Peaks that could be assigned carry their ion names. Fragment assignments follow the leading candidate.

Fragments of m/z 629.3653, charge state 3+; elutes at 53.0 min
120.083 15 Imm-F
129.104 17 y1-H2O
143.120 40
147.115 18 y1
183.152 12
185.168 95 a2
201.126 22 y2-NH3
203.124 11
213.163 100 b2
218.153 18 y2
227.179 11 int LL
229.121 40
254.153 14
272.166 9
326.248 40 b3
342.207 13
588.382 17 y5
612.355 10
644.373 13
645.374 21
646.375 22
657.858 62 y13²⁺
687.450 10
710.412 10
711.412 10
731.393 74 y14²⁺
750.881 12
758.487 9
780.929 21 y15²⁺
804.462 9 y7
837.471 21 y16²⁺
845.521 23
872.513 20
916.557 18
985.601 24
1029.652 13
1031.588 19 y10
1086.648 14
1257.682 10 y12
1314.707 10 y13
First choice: VLLVFGPEGGLSEKEIAK
P(correct): 99%
Also possible: none
PTMs: none
Formula: C87H144N20O26
Precursor mass error: +9.5 ppm
Share of listed intensity explained: 61%
Bonds covered: 10 of 17
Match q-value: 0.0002
Source protein: Ribosomal RNA small subunit methyltransferase E (CKN69_09605, A0A7Z8G4L6)
Protein positions: 198-215
Protein's organism: Carnobacterium divergens
Measured neutral mass: 1885.074 Da
Stretches of unproven order: V1-L2, P7-E8, G9-L11, S12-E13, K14-I16
Further peaks fit a co-eluting peptide: VELASAVGTLVAK/2 at m/z 629.38, with b2 229.121, b3 342.207, y7 687.450, y8 758.487, y9 845.521, y10 916.557

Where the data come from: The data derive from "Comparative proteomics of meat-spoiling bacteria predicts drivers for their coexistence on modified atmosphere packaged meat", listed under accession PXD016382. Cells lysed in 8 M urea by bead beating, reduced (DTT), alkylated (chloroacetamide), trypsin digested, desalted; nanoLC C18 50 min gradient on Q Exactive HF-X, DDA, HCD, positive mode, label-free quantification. Experimental condition: material: bacterial cells; medium: meat simulation medium; time: exponential growth phase. Digestion of the proteins employed trypsin. These are HCD spectra acquired on Q Exactive HF-X.